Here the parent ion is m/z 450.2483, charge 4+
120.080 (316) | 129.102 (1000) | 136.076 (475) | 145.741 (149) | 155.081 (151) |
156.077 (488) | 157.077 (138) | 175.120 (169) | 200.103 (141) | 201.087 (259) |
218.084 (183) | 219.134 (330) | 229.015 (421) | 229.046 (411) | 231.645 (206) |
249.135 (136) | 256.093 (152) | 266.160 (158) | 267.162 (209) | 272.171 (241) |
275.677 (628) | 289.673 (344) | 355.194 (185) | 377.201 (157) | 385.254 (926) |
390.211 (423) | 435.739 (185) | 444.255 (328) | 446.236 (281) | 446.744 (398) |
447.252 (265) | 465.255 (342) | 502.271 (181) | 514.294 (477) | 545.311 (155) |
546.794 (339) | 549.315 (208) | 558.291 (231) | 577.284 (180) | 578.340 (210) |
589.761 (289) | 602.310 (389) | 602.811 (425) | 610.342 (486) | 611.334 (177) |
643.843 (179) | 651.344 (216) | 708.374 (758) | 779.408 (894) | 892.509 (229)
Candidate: KHQALQAEIAGHEPRI
Reliability: secure
Also possible: none
Formula: C78H128N26O23
Calculated monoisotopic mass: 1796.9646 Da
Error: -0.3 ppm
Explained intensity: 38%
Protein: Spectrin alpha chain, non-erythrocytic 1 (SPTAN1, Q13813)
Protein positions: 825-840
Organism: Homo sapiens
Order not fixed by the main ion series: K1-H2, Q3-A4, A7-E8, G11-H12, P14-I16
Ion assignments:
mz,ion
385.254,y3
514.294,y4
708.374,y6
779.408,y7
390.211,y7++
892.509,y8
546.794,y10++
266.160,b2
465.255,b4
578.340,b5
289.673,b5++
502.271,y9-H2O++
602.310,y11-NH3++
249.135,b2-NH3
602.811,y11-NH3++ iso1

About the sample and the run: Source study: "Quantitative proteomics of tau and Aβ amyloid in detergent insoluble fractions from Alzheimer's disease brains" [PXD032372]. The sample is from Homo sapiens. Conditions of this sample: material: frontal cortex; clinical group: Alzheimer's disease. The peptides come from proteins digested with Lys-N. Acquired on Orbitrap Eclipse with HCD.